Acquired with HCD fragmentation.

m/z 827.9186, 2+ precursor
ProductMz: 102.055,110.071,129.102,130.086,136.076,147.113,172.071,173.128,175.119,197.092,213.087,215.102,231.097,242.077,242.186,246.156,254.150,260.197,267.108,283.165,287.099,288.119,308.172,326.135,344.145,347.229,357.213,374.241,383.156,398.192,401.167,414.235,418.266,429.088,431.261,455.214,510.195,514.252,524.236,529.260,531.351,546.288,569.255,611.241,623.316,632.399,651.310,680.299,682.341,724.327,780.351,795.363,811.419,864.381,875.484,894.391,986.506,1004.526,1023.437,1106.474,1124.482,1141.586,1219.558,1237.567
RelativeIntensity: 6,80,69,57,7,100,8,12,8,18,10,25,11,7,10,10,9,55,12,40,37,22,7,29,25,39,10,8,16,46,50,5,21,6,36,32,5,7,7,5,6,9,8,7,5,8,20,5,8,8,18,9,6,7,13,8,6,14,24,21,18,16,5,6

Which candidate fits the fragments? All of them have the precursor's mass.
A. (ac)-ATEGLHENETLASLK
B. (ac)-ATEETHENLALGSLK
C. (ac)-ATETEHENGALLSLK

Option A. b and y ion matches: 19 for A, 5 for B and 5 for C.

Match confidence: 0.99
Fragment assignments: 147.113 y1; 260.197 y2; 347.229 y3; 418.266 y4; 531.351 y5; 632.399 y6; 875.484 y8; 1004.526 y9; 1141.586 y10; 215.102 b2; 344.145 b3; 401.167 b4; 514.252 b5; 651.310 b6; 780.351 b7; 894.391 b8; 1023.437 b9; 1124.482 b10; 1237.567 b11; 129.102 y1-H2O; 130.086 y1-NH3; 242.186 y2-H2O; 986.506 y9-H2O; 197.092 b2-H2O; 326.135 b3-H2O; 383.156 b4-H2O; 1106.474 b10-H2O; 1219.558 b11-H2O; 623.316 a6; 213.087 int(TE-H2O); 231.097 int(TE); 267.108 int(HE); 288.119 int(TEG); 308.172 int(GLH); 510.195 int(HENE); 102.055 immonium E; 110.071 immonium H